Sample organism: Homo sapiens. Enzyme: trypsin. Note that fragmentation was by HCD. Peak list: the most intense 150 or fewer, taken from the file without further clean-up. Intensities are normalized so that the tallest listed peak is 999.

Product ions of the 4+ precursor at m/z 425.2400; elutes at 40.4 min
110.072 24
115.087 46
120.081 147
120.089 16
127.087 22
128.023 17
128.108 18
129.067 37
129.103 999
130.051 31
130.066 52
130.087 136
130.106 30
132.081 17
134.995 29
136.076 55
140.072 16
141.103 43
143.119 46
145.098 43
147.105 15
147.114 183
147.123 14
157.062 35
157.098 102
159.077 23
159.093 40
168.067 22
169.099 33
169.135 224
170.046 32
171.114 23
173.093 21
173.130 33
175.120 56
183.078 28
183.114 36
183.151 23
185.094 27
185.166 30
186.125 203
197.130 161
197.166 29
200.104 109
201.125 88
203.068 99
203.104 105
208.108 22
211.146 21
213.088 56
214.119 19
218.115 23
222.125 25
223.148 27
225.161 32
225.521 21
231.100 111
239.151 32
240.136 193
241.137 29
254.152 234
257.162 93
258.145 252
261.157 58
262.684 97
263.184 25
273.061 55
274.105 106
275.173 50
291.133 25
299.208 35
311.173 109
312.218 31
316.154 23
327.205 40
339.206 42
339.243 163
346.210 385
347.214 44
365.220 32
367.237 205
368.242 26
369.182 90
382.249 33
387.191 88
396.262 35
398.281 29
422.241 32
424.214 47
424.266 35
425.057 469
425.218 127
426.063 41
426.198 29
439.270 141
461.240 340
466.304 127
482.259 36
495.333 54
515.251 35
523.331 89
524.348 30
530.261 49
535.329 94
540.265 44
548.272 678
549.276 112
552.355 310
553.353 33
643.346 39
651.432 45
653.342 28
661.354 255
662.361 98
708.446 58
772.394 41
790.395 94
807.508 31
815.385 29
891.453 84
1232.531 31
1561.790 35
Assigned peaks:
147.114	y1
275.173	y2
346.210	y3
461.240	y4
548.272	y5
661.354	y6
790.395	y7
891.453	y8
186.125	b2
382.249	b4
439.270	b5
552.355	b6
651.432	b7
708.446	b8
807.508	b9
129.103	y1-H2O
130.087	y1-NH3
257.162	y2-H2O
258.145	y2-NH3
530.261	y5-H2O
643.346	y6-H2O
772.394	y7-H2O
387.191	y7-NH3++
169.099	b2-NH3
365.220	b4-NH3
183.114	b4-NH3++
422.241	b5-NH3
535.329	b6-NH3
143.119	internal GL-CO
157.098	internal VG
169.135	internal PV-CO
171.114	internal GL
173.130	internal VT-CO
197.130	internal PV
200.104	internal AQ
201.125	internal VT
203.068	internal SD
203.104	internal TE-CO
213.088	internal TE-H2O
231.100	internal TE
254.152	internal PVG
274.105	internal SDA
316.154	internal LSD
327.205	internal GLVG
367.237	internal PVGL
466.304	internal PVGLV
523.331	internal PVGLVG
347.214	y3 isotope
368.242	internal PVGL isotope
549.276	y5 isotope
662.361	y6 isotope
Peptide call: GKPVGLVGVTELSDAQK (prob. 0.90)
Mods: none | Calculated mass: 1696.9359 Da | Share of listed intensity explained: 68% | Backbone bonds with an ion: 14 of 16 | Observed mass: 1696.931 Da | Order not fixed by the main ion series: G1-K2, P3-V4